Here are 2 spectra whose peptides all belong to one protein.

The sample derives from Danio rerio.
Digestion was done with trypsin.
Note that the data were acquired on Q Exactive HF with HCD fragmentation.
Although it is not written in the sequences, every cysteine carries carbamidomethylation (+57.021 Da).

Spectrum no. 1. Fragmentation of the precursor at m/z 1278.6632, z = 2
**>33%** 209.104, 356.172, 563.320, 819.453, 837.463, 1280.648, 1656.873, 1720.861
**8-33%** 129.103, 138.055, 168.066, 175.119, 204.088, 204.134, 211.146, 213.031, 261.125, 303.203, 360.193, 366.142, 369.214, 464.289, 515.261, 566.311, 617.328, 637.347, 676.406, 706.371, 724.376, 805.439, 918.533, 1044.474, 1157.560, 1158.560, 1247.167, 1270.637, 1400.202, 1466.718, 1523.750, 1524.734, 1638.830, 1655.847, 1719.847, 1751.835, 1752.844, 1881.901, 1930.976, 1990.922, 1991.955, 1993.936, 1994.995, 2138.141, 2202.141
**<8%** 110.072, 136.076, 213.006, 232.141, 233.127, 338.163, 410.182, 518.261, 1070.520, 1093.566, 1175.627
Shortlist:
1. AHFPLASIPEM(ox)NSQVLELPYVGK (near certain, 99%)
Peak annotations: H immonium at 110.072, y1-H2O at 129.103, Y immonium at 136.076, y2 at 204.134, b2 at 209.104, int. PL at 211.146, int. PY-CO at 233.127, int. PY at 261.125, y3 at 303.203, b3-H2O at 338.163, b3 at 356.172, int. PYV at 360.193, int. PLAS at 369.214, y5 at 563.320, b5 at 566.311, b6 at 637.347, y6 at 676.406, b7-H2O at 706.371, b7 at 724.376, y7 at 805.439, b8-H2O at 819.453, b8 at 837.463, y8 at 918.533

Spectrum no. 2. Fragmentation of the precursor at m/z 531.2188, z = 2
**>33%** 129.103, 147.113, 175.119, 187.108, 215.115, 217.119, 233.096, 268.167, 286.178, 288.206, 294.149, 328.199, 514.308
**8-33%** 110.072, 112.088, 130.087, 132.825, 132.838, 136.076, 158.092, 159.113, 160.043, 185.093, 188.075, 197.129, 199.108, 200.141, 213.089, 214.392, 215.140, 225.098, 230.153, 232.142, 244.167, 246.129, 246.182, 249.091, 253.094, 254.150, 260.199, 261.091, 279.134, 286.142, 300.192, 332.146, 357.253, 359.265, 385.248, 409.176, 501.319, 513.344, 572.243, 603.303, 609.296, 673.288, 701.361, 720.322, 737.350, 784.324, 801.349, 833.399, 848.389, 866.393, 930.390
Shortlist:
1. MEQTYDM(ox)K (near certain, 99%)
Peak annotations: y1-H2O at 129.103, y1-NH3 at 130.087, Y immonium at 136.076, y1 at 147.113, y2-CH4SO at 230.153, a2 at 233.096, b2 at 261.091, y2 at 294.149, y3 at 409.176, y4 at 572.243, y5 at 673.288, y6-CH4SO at 737.350, y6-NH3 at 784.324, y6 at 801.349, y7-CH4SO at 866.393, y7 at 930.390

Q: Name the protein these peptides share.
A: Serpin B6 (serpinb14, E7EXC4).

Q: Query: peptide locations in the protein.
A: AHFPLASIPEMNSQVLELPYVGK (260-282), MEQTYDMK (336-343).

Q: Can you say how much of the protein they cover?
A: 7% of the protein: 31 of 437 residues.